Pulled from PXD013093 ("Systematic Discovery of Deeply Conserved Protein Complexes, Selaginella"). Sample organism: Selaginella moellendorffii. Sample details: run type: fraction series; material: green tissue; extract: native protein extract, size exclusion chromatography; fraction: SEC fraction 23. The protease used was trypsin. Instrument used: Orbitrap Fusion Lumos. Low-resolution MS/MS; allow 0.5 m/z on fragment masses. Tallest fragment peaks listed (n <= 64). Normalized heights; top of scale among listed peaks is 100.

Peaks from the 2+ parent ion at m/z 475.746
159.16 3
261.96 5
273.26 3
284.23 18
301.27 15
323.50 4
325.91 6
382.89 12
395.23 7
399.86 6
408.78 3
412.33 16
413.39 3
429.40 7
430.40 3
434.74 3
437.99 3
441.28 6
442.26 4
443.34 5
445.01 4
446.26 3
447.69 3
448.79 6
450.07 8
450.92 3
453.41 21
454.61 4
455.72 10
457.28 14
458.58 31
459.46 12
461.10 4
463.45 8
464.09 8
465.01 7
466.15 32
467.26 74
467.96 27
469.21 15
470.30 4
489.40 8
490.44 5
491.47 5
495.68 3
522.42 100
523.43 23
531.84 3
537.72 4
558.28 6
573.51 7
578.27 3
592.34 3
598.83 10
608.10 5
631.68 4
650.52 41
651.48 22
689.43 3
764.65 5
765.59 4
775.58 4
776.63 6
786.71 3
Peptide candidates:
1. WNKPYSR, probability 95%
Calculated monoisotopic mass: 949.4770 Da; Cleavages seen: 5 of 6; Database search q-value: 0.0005; Precursor neutral mass: 949.477 Da; Order taken from the database: P4-Y5
Assigned peaks:
y4 522.42
y5 650.52
y6 764.65
y6++ 382.89
b2 301.27
b3 429.40
b5 689.43
b6 776.63
b2-NH3 284.23
b3-NH3 412.33
a2 273.26
b3-NH3 isotope 413.39
y4 isotope 523.43
y5 isotope 651.48